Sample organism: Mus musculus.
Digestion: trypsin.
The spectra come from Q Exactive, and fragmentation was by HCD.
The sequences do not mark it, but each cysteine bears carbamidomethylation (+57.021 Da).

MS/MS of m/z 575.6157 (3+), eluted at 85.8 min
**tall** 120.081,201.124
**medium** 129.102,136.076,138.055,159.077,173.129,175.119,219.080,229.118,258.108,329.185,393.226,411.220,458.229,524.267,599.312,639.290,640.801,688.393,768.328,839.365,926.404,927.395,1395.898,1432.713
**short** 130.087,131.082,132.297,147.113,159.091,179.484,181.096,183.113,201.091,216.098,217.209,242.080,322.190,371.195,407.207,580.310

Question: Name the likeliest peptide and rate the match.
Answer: DLSLQEISAEDMAFR - 0.99

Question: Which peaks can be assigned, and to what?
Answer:
120.081 → imm. F
131.082 → internal-SA-CO
159.077 → internal-SA
175.119 → y1+
201.124 → a2+
229.118 → b2+
258.108 → internal-QE
322.190 → y2+
329.185 → internal-SLQ
371.195 → internal-LQE
393.226 → y3+
411.220 → b4-H2O+
524.267 → y4+
639.290 → y5+
768.328 → y6+
839.365 → y7+
926.404 → y8+

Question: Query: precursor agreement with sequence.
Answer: m/z calculated: 575.6102. Resulting error: +9.6 ppm.

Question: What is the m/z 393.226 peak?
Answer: m/z 393.226 corresponds to y3+, i.e. the last 3 residues (AFR), charge 1+.

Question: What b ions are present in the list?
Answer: b2.

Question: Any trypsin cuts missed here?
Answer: Zero missed sites.